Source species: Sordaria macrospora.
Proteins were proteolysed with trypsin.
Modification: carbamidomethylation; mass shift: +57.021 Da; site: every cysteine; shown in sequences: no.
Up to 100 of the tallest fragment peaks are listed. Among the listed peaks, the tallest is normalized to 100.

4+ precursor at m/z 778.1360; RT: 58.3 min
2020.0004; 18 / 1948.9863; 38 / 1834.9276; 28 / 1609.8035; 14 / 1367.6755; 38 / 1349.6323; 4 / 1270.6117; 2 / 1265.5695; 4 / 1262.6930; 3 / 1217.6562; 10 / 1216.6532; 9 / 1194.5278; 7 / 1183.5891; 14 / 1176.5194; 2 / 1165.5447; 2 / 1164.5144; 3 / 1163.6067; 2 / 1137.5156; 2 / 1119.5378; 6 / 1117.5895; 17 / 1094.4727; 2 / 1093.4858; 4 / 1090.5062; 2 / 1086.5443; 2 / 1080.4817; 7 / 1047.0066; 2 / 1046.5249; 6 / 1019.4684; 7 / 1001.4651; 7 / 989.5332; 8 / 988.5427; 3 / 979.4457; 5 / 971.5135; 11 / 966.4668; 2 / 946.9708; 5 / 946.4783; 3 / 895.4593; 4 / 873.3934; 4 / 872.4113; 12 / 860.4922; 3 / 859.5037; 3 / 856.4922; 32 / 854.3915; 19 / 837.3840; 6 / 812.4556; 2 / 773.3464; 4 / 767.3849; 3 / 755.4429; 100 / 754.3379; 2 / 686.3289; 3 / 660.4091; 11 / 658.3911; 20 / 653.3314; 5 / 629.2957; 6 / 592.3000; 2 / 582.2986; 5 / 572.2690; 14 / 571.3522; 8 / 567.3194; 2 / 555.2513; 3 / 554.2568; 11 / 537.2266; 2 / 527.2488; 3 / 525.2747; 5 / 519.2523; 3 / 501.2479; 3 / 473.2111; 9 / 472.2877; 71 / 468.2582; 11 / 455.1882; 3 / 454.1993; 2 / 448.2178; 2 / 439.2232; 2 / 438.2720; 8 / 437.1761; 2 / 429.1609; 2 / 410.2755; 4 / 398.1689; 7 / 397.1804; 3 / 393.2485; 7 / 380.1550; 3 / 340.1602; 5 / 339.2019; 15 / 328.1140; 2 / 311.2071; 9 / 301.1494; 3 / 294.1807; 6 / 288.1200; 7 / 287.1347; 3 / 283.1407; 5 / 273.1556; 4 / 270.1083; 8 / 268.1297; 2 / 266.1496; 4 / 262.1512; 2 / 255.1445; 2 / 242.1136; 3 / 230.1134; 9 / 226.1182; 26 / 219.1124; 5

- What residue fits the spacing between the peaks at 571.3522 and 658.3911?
  The observed gap, 87.0389, agrees with the residue mass of serine (S), 87.0320.

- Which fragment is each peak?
  internal-FA 219.11 | internal-PQ 226.12 | internal-TQ 230.11 | y2 262.15 | b3-H2O 270.11 | internal-GPQ 283.14 | internal-TQG 287.13 | b3 288.12 | internal-ATQ 301.15 | internal-PDD 328.11 | internal-GGPQ 340.16 | b4-H2O 398.17 | internal-PDDT 429.16 | b5-H2O 455.19 | internal-PQGGK 468.26 | y4 472.29 | b6-H2O 554.26 | b6-NH3 555.25 | y5 571.35 | b6 572.27 | y11++ 592.30 | b7 629.30 | y6 658.39 | y7 755.44 | b9 773.35 | b10-H2O 854.39 | y8 856.49 | b10 872.41 | y19++ 946.48 | y20-NH3++ 966.47 | y9 971.51 | b11-H2O 1001.47 | b11 1019.47 | y10 1086.54 | b12 1090.51 | y11 1183.59 | y12 1270.61 | y13 1367.68 | y16 1609.80 | y18 1834.93 | y20 1948.99 | y21 2020.00

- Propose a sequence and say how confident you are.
  1) DATQGVGSGVFAAGGPQGGKPSPDDTPSVPLSR	99%